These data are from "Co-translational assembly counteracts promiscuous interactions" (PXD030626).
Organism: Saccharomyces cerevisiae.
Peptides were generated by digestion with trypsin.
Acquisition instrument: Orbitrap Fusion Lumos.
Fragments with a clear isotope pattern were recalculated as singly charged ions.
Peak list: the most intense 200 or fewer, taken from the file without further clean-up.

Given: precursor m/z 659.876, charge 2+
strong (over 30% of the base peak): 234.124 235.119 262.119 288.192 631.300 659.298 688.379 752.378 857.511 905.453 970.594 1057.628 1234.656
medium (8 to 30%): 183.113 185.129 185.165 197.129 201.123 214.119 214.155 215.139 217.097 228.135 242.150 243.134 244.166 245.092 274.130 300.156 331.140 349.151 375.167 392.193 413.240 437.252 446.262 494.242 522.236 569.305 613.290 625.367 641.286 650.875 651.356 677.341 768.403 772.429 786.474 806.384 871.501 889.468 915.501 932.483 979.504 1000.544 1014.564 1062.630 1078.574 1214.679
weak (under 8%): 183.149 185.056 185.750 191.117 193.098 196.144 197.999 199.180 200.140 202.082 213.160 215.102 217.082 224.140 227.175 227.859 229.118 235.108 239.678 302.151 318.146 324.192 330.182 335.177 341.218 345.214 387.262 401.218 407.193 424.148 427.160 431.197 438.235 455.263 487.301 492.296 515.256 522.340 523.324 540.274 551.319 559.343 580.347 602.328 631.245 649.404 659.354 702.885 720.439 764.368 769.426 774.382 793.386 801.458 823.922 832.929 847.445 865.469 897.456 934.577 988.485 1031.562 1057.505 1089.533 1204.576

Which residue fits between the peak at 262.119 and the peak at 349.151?
Gap of 87.032 observed, consistent with residue mass 87.032 for serine (S).

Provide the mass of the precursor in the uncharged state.
1317.737 Da, where the mass equals 2 times (m/z − 1.00728).

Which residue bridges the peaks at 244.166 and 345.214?
The distance between the peaks is 101.048, which fits the residue mass of threonine (T), 101.048.

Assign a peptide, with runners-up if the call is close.
NFSIANIITTPK - high, 90%

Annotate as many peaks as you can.
244.166 is y2, 345.214 is y3, 446.262 is y4, 559.343 is y5, 786.474 is y7, 857.511 is y8, 970.594 is y9, 1057.628 is y10, 262.119 is b2, 349.151 is b3, 245.092 is b2-NH3, 331.140 is b3-H2O, 515.256 is b5-H2O, 234.124 is a2, 651.356 is prec-NH3++, 300.156 is internal TTP, 341.218 is internal NII, 413.240 is internal ITTP

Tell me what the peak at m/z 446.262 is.
mz=446.262; ion=y4; description=the last 4 residues (TTPK), charge 1+

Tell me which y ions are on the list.
y2, y3, y4, y5, y7, y8, y9 and y10.

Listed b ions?
b2 and b3.